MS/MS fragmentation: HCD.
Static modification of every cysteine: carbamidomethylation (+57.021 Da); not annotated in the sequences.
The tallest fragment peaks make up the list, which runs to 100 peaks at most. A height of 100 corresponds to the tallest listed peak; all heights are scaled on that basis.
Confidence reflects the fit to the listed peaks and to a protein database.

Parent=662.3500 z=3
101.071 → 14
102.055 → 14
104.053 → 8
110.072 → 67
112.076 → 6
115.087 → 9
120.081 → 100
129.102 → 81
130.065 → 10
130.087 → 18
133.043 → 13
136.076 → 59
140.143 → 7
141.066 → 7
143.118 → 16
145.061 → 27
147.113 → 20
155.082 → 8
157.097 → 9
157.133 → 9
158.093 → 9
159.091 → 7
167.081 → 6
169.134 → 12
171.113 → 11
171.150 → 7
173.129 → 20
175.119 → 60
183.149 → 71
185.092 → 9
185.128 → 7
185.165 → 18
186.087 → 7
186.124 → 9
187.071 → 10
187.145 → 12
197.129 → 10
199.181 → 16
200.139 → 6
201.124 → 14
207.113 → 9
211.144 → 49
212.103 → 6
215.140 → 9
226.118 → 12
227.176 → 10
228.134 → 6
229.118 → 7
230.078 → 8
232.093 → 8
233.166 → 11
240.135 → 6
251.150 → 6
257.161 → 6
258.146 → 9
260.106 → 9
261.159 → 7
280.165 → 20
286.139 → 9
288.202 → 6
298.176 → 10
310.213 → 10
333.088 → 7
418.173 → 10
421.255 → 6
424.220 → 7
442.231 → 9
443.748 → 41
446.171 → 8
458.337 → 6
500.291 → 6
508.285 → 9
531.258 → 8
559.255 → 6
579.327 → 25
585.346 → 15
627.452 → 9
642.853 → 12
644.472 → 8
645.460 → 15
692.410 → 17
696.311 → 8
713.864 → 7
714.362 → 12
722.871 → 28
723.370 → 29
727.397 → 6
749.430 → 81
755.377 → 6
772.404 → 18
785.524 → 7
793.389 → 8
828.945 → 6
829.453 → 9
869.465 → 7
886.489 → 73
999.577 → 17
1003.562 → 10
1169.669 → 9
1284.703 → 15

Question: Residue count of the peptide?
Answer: Its length is 19 residues.

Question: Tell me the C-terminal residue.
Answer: Arginine (R).

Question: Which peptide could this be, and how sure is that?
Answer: SGSPLVCN[Deamidated]GLIHGIASFVR (almost certain)

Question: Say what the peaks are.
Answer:
175.119: y(1)+
421.255: y(3)+
508.285: y(4)+
579.327: y(5)+
692.410: y(6)+
749.430: y(7)+
886.489: y(8)+
443.748: y(8)++
999.577: y(9)+
500.291: y(9)++
1169.669: y(11)+
585.346: y(11)++
1284.703: y(12)+
642.853: y(12)++
722.871: y(13)++
772.404: y(14)++
828.945: y(15)++
145.061: b(2)+
232.093: b(3)+
442.231: b(5)+
158.093: y(1)-NH3+
257.161: y(2)-NH3+
869.465: y(8)-NH3+
713.864: y(13)-H2O++
714.362: y(13)-NH3++
424.220: b(5)-H2O+
143.118: GL-CO internal
157.097: SP-CO internal
157.133: IA-CO internal
167.081: SP-H2O internal
171.113: GL internal
183.149: PL-CO internal
185.092: SP internal
185.128: IA internal
199.181: LI-CO internal
211.144: PL internal
227.176: LI internal
251.150: IH internal
260.106: VC internal
280.165: SPL-H2O internal
286.139: N[Deamidated]GL internal
298.176: SPL internal
310.213: PLV internal
333.088: CN[Deamidated]G internal
446.171: CN[Deamidated]GL internal
110.072: immonium H
120.081: immonium F
133.043: immonium C(cam)
723.370: y(13)++ isotope
829.453: y(15)++ isotope